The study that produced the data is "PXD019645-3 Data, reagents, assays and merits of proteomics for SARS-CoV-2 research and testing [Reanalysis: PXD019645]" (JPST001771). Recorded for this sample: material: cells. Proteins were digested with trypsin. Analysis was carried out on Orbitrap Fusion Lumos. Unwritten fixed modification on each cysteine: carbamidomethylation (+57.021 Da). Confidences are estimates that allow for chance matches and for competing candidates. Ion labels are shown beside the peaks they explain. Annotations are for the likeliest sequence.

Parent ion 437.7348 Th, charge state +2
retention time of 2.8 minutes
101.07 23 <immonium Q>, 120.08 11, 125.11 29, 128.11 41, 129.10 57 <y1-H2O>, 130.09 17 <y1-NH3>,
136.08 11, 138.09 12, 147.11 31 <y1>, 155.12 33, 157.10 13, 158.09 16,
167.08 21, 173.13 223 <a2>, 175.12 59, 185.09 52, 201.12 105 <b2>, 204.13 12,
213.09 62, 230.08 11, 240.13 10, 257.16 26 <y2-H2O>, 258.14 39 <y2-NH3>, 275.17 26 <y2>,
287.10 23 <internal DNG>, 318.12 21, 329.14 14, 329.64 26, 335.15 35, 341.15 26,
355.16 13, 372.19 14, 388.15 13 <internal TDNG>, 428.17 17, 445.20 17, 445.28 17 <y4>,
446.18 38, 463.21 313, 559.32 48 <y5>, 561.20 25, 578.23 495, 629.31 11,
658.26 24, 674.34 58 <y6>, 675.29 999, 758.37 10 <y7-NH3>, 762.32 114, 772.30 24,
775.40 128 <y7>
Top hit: VTDNGLQK
Est. probability: 0.99
Error: -0.6 ppm
Order taken from the database: G5-L6